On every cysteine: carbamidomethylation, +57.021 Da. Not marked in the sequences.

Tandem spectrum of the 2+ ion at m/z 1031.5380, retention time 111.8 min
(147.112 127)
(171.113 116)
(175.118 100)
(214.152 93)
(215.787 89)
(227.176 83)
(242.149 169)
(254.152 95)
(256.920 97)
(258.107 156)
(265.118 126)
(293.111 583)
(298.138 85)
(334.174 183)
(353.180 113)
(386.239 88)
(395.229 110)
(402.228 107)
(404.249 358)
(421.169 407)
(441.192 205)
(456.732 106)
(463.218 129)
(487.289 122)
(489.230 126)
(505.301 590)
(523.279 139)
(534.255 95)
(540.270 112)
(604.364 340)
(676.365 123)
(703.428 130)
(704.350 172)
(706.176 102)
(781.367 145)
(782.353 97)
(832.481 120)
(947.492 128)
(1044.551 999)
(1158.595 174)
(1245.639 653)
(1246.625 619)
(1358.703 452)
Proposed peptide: GIYEQLLSNPDEVVTGTVK
Certainty: 0.99
PTMs: none
Molecular formula: C91H148N22O32
Theoretical neutral mass: 2061.0630 Da
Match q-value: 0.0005
Peak labels:
(147.112 127) [y1]
(171.113 116) [b2]
(175.118 100) [?]
(214.152 93) [internal-QL-CO]
(215.787 89) [?]
(227.176 83) [internal-LL]
(242.149 169) [internal-QL]
(254.152 95) [?]
(256.920 97) [?]
(258.107 156) [internal-EQ]
(265.118 126) [internal-YE-CO]
(293.111 583) [internal-YE]
(298.138 85) [?]
(334.174 183) [b3]
(353.180 113) [?]
(386.239 88) [y4-H2O]
(395.229 110) [?]
(402.228 107) [?]
(404.249 358) [y4]
(421.169 407) [internal-YEQ]
(441.192 205) [internal-PDEV]
(456.732 106) [?]
(463.218 129) [b4]
(487.289 122) [y5-H2O]
(489.230 126) [?]
(505.301 590) [y5]
(523.279 139) [?]
(534.255 95) [internal-IYEQ]
(540.270 112) [?]
(604.364 340) [y6]
(676.365 123) [a6]
(703.428 130) [y7]
(704.350 172) [b6]
(706.176 102) [?]
(781.367 145) [?]
(782.353 97) [?]
(832.481 120) [y8]
(947.492 128) [y9]
(1044.551 999) [y10]
(1158.595 174) [y11]
(1245.639 653) [y12]
(1246.625 619) [?]
(1358.703 452) [y13]

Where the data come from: Experimental condition: organism: human gut metagenome; material: feces; clinical group: idiopathic REM sleep behaviour disorder. Peptides were generated by digestion with trypsin. Mass spectrometer used: Q Exactive HF.